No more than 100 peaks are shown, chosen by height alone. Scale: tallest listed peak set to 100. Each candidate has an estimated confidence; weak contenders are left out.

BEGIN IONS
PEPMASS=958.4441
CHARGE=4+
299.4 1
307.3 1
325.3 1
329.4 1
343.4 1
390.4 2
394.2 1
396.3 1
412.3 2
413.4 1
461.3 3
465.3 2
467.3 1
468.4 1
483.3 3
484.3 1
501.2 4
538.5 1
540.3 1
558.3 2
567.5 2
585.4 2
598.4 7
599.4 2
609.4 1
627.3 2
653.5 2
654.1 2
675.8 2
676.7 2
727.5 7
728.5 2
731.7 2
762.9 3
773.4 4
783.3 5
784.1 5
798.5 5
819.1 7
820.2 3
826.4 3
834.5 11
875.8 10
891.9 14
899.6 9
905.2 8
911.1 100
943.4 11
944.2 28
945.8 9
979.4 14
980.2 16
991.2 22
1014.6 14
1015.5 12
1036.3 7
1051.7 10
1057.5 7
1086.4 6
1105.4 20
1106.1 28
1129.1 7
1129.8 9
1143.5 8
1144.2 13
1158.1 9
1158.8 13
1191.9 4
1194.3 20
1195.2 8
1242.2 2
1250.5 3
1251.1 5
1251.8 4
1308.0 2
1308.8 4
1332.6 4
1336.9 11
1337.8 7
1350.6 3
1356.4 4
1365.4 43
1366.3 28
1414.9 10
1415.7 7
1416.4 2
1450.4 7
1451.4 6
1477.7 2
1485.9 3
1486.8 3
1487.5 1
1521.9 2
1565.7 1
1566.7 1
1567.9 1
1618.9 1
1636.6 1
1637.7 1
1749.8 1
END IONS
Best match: SNGTSAGSQAAAVGGDLTSQIHALASQGC(cam)SFTAEHANTR
Conf.: 0.99
Modifications: carbamidomethylation on C29; Molecular formula: C155H248N52O60S; Theoretical neutral mass: 3829.7674 Da; Mass error: -5.2 ppm; Explained intensity: 55%; Bond coverage: 26 of 38; Source protein: Carboxysome assembly protein CcmM (ccmM, O30711)
Annotation: {"461.3": "y4", "598.4": "y5 +H", "727.5": "y6 +E", "798.5": "y7 +A", "899.6": "y8 +T", "567.5": "y10^2+ +SF", "1350.6": "y12 +GC(cam)", "675.8": "y12^2+", "783.3": "y14^2+ +SQ", "819.1": "y15^2+ +A", "875.8": "y16^2+ +L", "911.1": "y17^2+ +A", "979.4": "y18^2+ +H", "1036.3": "y19^2+ +I", "1143.5": "y21^2+ +SQ", "762.9": "y21^3+", "1194.3": "y22^2+ +T", "834.5": "y23^3+ +L", "1308.0": "y24^2+ +D", "1336.9": "y25^2+ +G", "1365.4": "y26^2+ +G", "1414.9": "y27^2+ +V", "943.4": "y27^3+", "1450.4": "y28^2+ +A", "1485.9": "y29^2+ +A", "991.2": "y29^3+", "1014.6": "y30^3+ +A", "1086.4": "y32^3+ +SQ", "1105.4": "y33^3+ +G", "1158.1": "y35^3+ +SA", "1332.6": "y12-H2O", "501.2": "b6-NH3", "599.4": "y5 isotope", "728.5": "y6 isotope"}

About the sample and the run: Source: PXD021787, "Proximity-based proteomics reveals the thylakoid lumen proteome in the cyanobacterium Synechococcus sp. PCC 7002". Species listed for the study: Synechococcus sp. and Picosynechococcus sp. PCC 7002. Recorded for this sample: strain: PCC 7002; material: cells; medium: A+ medium, 37 °C, continuous light; treatment: biotin-phenol 2.5 mM 30 min then H2O2 10 mM 1 min (APEX2 labelling); extract: streptavidin enrichment of biotinylated proteins, on-bead trypsin digest. The digest was prepared with trypsin. The data come from Q Exactive HF-X. Fragment tolerance: 0.5 m/z.